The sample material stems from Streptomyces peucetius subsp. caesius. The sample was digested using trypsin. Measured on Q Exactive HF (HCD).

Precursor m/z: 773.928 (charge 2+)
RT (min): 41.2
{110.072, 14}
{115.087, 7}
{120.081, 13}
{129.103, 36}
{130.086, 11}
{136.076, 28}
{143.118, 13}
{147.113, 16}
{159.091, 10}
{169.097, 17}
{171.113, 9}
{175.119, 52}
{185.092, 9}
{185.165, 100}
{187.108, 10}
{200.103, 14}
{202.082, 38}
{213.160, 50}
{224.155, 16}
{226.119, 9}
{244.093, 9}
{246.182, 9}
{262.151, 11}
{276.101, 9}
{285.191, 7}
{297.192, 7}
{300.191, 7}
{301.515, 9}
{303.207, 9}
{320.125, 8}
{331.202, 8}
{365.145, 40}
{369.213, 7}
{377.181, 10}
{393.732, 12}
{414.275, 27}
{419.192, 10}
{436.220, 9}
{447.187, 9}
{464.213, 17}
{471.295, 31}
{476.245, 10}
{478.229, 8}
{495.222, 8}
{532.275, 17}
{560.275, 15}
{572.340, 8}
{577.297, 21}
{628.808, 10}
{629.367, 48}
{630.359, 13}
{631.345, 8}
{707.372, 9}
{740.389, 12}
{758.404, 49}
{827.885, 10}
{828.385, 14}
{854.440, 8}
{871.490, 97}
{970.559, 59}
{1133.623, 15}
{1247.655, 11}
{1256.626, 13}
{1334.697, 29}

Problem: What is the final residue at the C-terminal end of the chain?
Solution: K (lysine).

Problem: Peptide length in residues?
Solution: It has 15 residues.

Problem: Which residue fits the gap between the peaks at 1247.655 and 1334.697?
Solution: It works out to 87.042, which fits serine (S) (residue mass 87.032).

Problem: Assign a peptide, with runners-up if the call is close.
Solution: LVSNYVIEGTGPAVK (very strong, 99%)

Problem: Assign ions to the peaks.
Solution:
129.103,y1-H2O
130.086,y1-NH3
136.076,imm Y
143.118,int(AV-CO)
147.113,y1
169.097,int(PA)
171.113,int(AV)
185.165,a2
187.108,int(VS)
202.082,int(SN)
213.160,b2
226.119,int(GPA)
246.182,y2
300.191,b3
365.145,int(SNY)
377.181,int(NYV)
414.275,y4
464.213,int(VSNY)
471.295,y5
560.275,b5-NH3
572.340,y6
577.297,b5
629.367,y7
740.389,y8-H2O
758.404,y8
871.490,y9
970.559,y10
1133.623,y11
1247.655,y12
1334.697,y13

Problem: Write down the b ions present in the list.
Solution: b2, b3 and b5.